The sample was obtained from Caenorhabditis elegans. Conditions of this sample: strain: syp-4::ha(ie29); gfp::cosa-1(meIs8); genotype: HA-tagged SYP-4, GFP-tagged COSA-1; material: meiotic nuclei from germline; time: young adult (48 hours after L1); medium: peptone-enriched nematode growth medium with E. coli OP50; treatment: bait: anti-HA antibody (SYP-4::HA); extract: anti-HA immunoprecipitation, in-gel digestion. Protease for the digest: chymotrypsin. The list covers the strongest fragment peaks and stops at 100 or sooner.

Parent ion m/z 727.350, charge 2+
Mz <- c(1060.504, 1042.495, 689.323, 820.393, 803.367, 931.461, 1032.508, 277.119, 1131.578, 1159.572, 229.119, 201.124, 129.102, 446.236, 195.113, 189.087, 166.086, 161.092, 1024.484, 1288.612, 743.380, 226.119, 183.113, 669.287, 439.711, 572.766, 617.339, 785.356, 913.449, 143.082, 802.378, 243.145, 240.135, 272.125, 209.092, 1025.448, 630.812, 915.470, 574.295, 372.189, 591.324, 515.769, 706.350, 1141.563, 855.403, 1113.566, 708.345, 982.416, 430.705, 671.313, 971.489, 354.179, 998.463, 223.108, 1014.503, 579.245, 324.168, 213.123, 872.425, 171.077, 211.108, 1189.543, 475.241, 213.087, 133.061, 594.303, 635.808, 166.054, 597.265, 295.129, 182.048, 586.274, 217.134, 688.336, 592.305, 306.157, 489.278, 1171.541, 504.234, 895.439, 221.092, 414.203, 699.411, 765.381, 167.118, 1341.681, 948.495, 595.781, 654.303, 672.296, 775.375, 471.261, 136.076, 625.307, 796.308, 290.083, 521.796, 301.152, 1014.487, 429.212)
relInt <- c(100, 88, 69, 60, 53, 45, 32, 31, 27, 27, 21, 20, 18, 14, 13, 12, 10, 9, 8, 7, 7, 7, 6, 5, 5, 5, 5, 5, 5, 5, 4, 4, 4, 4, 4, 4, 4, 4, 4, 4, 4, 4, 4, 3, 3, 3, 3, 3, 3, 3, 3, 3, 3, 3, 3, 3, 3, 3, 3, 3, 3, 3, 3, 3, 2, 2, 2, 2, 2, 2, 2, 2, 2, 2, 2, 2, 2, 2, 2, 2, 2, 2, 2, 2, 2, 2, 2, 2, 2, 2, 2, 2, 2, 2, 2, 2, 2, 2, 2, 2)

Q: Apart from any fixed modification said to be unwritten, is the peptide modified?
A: Negative.

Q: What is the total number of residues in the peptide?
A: It contains 13 residues.

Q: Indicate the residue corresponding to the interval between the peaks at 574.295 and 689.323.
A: For a gap of 115.028, the match is aspartate (D), with residue mass 115.027.

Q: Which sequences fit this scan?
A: STTRAGDNKEVEF
How sure: 99%

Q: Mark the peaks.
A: 161.092 -> a2; 166.086 -> y1; 171.077 -> b2-H2O; 189.087 -> b2; 201.124 -> internal EV-CO; 211.108 -> internal EV-H2O; 229.119 -> internal EV; 243.145 -> internal NK; 272.125 -> b3-H2O; 277.119 -> y2-H2O; 295.129 -> y2; 354.179 -> internal NKE-H2O; 372.189 -> internal NKE; 429.212 -> b4-NH3; 446.236 -> b4; 471.261 -> internal NKEV; 574.295 -> b6; 635.808 -> b12-H2O(2+); 671.313 -> b7-H2O; 672.296 -> b7-NH3; 689.323 -> b7; 765.381 -> y6; 775.375 -> a8; 785.356 -> b8-H2O; 803.367 -> b8; 913.449 -> b9-H2O; 931.461 -> b9; 1032.508 -> a10; 1042.495 -> b10-H2O; 1060.504 -> b10; 1131.578 -> a11; 1141.563 -> b11-H2O; 1159.572 -> b11; 1288.612 -> b12

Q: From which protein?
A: Probable voltage-dependent anion-selective channel (vdac-1, Q21752), residues 30 to 42.